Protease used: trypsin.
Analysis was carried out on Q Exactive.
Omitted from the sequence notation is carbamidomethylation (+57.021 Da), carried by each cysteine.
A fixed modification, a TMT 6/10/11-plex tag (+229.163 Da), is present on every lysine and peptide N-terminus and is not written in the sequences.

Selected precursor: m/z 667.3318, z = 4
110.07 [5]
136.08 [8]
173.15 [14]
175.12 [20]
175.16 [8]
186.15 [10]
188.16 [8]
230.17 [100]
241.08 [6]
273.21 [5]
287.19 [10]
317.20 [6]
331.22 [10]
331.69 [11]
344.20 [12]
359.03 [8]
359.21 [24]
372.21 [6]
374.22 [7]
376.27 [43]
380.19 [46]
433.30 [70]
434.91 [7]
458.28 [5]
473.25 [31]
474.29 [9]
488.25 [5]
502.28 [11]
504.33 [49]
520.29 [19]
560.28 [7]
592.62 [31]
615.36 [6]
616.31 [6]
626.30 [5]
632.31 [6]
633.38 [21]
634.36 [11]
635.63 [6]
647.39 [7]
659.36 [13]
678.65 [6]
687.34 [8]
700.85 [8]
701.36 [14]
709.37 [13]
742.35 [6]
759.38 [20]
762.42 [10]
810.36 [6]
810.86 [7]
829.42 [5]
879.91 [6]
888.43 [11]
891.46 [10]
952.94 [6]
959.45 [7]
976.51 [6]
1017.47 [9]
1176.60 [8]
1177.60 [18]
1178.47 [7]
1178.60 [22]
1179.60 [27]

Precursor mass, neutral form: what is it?
2665.298 Da, which is the difference m/z − 1.00728 multiplied by 4.

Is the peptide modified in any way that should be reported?
Yes, the following: deamidation on N12.

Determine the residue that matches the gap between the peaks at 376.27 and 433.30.
With a residue mass of 57.02, glycine (G) matches the gap of 57.03.

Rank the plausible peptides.
EREDGKEDEGGN[Deamidated]EEEAGK (90%)

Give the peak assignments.
376.27  y1 +K
433.30  y2 +G
504.33  y3 +A
633.38  y4 +E
762.42  y5 +E
891.46  y6 +E
359.21  b1 +E
759.38  b4 +RED
380.19  b4²⁺
434.91  b7³⁺ +GKE
709.37  b8²⁺ +D
473.25  b8³⁺
888.43  b12²⁺
592.62  b12³⁺
952.94  b13²⁺ +E
635.63  b13³⁺
1017.47  b14²⁺ +E
678.65  b14³⁺
615.36  y4-H2O
742.35  b4-NH3
700.85  b8-NH3²⁺
879.91  b12-NH3²⁺
331.22  a1
659.36  EDGK internal
230.17  intact tag

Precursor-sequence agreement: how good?
Compared with the calculated m/z (667.3304), the error amounts to +2.2 ppm.

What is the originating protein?
High mobility group nucleosome-binding domain-containing protein 5 (HMGN5, P82970), residues 234 to 251.